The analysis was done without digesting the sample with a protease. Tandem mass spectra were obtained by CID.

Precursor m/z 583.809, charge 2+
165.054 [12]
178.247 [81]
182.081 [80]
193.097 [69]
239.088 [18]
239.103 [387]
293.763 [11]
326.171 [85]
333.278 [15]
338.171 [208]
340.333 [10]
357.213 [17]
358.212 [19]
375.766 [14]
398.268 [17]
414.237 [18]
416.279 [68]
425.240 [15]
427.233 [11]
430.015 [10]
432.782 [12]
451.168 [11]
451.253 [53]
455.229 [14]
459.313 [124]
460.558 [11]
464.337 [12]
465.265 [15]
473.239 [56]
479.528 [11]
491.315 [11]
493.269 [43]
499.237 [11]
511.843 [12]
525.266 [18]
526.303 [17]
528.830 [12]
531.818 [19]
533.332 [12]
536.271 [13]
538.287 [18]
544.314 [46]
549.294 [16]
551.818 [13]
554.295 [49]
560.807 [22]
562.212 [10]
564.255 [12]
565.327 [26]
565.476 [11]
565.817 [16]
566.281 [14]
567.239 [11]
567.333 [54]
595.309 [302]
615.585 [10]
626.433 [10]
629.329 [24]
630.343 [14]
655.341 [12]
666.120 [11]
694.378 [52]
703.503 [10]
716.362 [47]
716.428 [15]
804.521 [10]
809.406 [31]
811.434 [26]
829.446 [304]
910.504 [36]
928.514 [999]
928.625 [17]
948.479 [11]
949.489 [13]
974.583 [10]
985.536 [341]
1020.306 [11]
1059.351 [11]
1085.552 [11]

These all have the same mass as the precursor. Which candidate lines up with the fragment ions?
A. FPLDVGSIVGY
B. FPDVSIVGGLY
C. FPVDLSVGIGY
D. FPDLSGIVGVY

It is A, FPLDVGSIVGY. Matched b and y ions stand at 15 for A, 2 for B, 5 for C and 6 for D.

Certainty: 99%
Marked peaks: 182.081 is y1+ | 239.103 is y2+ | 326.171 is internal PLD | 338.171 is y3+ | 357.213 is internal VGSI | 358.212 is b3+ | 425.240 is internal PLDV | 451.253 is y4+ | 455.229 is b4-H2O+ | 473.239 is b4+ | 538.287 is y5+ | 554.295 is b5-H2O+ | 595.309 is y6+ | 629.329 is b6+ | 694.378 is y7+ | 716.362 is b7+ | 809.406 is y8+ | 811.434 is b8-H2O+ | 829.446 is b8+ | 910.504 is b9-H2O+ | 928.514 is b9+ | 985.536 is b10+